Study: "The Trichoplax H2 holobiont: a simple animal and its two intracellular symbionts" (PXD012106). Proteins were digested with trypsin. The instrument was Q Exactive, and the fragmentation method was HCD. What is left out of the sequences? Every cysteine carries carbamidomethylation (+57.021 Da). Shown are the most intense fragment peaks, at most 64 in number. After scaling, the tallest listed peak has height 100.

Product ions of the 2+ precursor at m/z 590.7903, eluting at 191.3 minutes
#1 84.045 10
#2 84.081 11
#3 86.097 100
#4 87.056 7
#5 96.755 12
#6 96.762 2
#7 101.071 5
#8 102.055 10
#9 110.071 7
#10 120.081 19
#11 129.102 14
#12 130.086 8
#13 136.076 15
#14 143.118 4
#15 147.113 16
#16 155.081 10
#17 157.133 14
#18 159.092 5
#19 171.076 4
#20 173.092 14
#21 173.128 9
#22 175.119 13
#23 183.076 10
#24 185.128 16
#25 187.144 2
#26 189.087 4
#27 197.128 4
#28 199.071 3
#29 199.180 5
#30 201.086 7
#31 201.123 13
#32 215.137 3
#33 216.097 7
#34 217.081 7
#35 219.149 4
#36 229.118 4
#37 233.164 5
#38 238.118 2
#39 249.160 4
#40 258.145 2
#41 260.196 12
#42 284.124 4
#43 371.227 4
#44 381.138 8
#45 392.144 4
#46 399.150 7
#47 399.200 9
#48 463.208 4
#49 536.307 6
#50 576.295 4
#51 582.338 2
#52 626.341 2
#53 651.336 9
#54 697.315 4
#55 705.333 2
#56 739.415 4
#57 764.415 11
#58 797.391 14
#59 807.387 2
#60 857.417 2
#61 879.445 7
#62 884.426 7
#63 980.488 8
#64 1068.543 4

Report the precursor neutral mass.
Neutral mass: 1179.566 Da; formula: (m/z − 1.00728) × 2.

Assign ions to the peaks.
- imm. L/I, 86.097
- imm. F, 120.081
- y1, 147.113
- y1-18, 129.102
- a2, 173.092
- internal-DL-28, 201.123
- y2, 260.196
- imm. K-17, 84.081
- y6, 764.415
- imm. E-18, 84.045
- a1, 102.055
- b2-18, 183.076
- y5, 651.336
- y1-17, 130.086
- y8, 980.488
- b2, 201.086
- y7, 879.445
- b4-18, 399.150
- internal-TD, 217.081
- y4, 536.307
- internal-TD-28, 189.087
- internal-DL, 229.118
- internal-DFE, 392.144
- b3-18, 284.124
- y3-18, 371.227
- internal-TD-18, 199.071

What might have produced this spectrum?
1. EATDLDFELK (prob. 99%)

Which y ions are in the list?
y1, y2, y4, y5, y6, y7 and y8.

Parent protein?
Beta-ureidopropionase (TRIADDRAFT_26813, B3RYX4, Trichoplax adhaerens), residues 45 to 54.

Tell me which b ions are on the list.
b2.

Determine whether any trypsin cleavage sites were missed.
Zero missed sites.